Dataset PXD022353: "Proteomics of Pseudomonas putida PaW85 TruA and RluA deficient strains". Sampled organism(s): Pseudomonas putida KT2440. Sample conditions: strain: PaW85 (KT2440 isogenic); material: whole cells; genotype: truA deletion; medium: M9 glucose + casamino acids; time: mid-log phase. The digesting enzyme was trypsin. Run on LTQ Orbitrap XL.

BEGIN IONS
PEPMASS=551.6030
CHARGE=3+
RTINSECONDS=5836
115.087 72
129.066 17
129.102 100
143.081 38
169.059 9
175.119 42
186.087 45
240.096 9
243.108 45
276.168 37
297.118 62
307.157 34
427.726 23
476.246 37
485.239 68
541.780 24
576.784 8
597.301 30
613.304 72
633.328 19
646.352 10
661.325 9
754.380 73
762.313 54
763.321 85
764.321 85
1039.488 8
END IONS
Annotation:
m/z 169.059: b2-H2O
m/z 175.119: y1
m/z 297.118: b3-H2O
m/z 307.157: y5^2+
m/z 427.726: y8^2+
m/z 476.246: y4
m/z 485.239: y9^2+
m/z 541.780: y10^2+
m/z 597.301: y11-NH3^2+
m/z 613.304: y5
m/z 661.325: y12-NH3^2+
What it could be: {"EGQQQIDAAVHSVDR": "90%"}
PTMs: none
Calculated mass: 1651.7914 Da
Error: -2.6 ppm
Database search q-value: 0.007
Organism: Pseudomonas putida
Observed mass: 1651.787 Da
Residues the ladder does not order: E1-Q5, A8-V10, S12-D14